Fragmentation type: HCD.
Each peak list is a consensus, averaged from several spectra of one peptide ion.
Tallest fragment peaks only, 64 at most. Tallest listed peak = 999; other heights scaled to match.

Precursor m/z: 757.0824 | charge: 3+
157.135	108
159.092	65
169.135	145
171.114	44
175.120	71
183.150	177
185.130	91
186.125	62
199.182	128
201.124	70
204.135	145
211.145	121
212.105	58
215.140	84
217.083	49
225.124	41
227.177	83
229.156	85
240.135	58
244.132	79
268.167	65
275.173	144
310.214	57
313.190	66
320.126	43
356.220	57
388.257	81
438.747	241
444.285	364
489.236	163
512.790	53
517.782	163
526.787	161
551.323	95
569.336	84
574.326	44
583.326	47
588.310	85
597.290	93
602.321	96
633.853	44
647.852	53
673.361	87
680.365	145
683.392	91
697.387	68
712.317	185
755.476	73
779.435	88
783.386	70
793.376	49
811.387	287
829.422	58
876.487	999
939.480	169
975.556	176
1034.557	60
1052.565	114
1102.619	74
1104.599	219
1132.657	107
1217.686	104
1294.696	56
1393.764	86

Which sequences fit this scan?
{"Q(pyro)LEKDDVKLIEVPVEYIAGK": "firm, 99%"}

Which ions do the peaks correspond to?
- 204.135: y2 +GK
- 275.173: y3 +A
- 388.257: y4 +I
- 551.323: y5 +Y
- 680.365: y6 +E
- 779.435: y7 +V
- 876.487: y8 +P
- 438.747: y8++
- 975.556: y9 +V
- 1104.599: y10 +E
- 1217.686: y11 +I
- 225.124: b2 +Q(pyro)L
- 597.290: b5 +EKD
- 712.317: b6 +D
- 811.387: b7 +V
- 939.480: b8 +K
- 1052.565: b9 +L
- 526.787: b9++
- 583.326: b10++ +I
- 1294.696: b11 +E
- 647.852: b11++
- 1393.764: b12 +V
- 697.387: b12++
- 186.125: y2-H2O
- 793.376: b7-H2O
- 1034.557: b9-H2O
- 517.782: b9-H2O++
- 574.326: b10-H2O++
- 783.386: a7
- 157.135: internal IA-CO
- 185.130: internal IA
- 199.182: internal LI-CO
- 227.177: internal LI
- 244.132: internal KD
- 356.220: internal LIE
- 489.236: internal PVEY
- 602.321: internal PVEYI
- 673.361: internal PVEYIA

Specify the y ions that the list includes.
y2, y3, y4, y5, y6, y7, y8, y9, y10 and y11.

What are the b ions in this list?
b2, b5, b6, b7, b8, b9, b10, b11 and b12.

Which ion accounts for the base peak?
Assignment for m/z 876.487: y8, i.e. the last 8 residues (PVEYIAGK), charge 1+.